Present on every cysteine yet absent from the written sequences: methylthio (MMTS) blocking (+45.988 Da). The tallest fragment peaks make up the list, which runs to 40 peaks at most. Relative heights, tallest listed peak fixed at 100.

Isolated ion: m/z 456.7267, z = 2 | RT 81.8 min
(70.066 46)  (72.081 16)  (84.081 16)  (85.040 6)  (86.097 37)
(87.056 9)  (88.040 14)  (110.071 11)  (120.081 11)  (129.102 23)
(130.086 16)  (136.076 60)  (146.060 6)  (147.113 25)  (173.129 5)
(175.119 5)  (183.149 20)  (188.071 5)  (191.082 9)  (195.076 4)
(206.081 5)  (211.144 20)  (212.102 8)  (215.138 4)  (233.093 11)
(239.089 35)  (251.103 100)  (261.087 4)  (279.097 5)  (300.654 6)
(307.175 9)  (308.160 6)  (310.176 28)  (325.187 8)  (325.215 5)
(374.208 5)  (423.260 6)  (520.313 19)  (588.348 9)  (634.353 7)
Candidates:
  DYNPLYK (prob. 0.99)
Mods: none
Chemical formula: C43H61N9O13
Theoretical neutral mass: 911.4389 Da
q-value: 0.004
Protein's organism: Homo sapiens
Peptide ends: one end was not made by the enzyme
Stretches of unproven order: D1-Y2
Explained peaks: 70.066 Imm-P, 84.081 Imm-K-17, 86.097 Imm-L/I, 87.056 Imm-N, 88.040 a1, 129.102 y1-18, 130.086 y1-17, 136.076 Imm-Y, 147.113 y1, 183.149 int PL-28, 211.144 int PL, 212.102 int NP, 251.103 a2, 261.087 b2-18, 279.097 b2, 310.176 y2, 325.187 int NPL, 374.208 int PLY, 423.260 y3, 520.313 y4, 634.353 y5

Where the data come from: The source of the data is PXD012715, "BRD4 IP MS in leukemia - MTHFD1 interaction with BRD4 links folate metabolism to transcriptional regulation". Sample origin: Homo sapiens. Sample conditions: material: nuclear extract of leukemia cells; treatment: anti-BRD4 pull-down; extract: BRD4 immunopurification, on-bead digest. Protein digestion was performed with trypsin. The fragmentation method was HCD, and the measurements were made on Q Exactive.